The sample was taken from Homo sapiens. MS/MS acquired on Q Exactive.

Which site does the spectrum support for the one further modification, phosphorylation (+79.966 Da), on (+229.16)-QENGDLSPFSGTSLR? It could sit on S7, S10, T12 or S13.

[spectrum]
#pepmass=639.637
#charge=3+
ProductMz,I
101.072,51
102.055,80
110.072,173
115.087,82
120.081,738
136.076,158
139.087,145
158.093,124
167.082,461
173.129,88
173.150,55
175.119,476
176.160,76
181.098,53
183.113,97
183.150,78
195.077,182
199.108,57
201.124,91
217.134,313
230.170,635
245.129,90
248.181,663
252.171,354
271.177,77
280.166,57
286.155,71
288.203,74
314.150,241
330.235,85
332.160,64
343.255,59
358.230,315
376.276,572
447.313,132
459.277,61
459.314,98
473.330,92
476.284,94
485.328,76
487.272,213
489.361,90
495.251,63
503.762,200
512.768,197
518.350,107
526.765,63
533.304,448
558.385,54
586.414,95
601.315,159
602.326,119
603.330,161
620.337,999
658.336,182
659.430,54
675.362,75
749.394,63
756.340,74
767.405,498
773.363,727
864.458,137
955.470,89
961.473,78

On the basis of y6 at 620.337, y7 at 767.405 and y8 at 864.458, the site that fits is S7, not S10. The ions y5 at 533.304, y6 at 620.337 and y7 at 767.405 fit S7 and not T12. For y5 at 533.304, y6 at 620.337 and y7 at 767.405, S7 gives a match and placement on S13 gives none. So it is S7: (+229.16)-QENGDLS(+79.97)PFSGTSLR.

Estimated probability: 0.99
Peak annotations: {"imm Q": 101.072, "imm E": 102.055, "imm F": 120.081, "y1-NH3": 158.093, "internal SL-CO": 173.129, "y1": 175.119, "internal SL-H2O": 183.113, "internal SL": 201.124, "internal PF-CO": 217.134, "tag ion": 230.170, "internal PF": 245.129, "y2-NH3": 271.177, "y2": 288.203, "internal PFS-H2O": 314.150, "a1": 330.235, "internal PFS": 332.160, "b1": 358.230, "a2": 459.277, "y4": 476.284, "b2": 487.272, "y5": 533.304, "b3": 601.315, "y6-H2O": 602.326, "y6": 620.337, "b4": 658.336, "y7-H2O": 749.394, "b5-NH3": 756.340, "y7": 767.405, "b5": 773.363, "y8": 864.458, "b7-H3PO4": 955.470}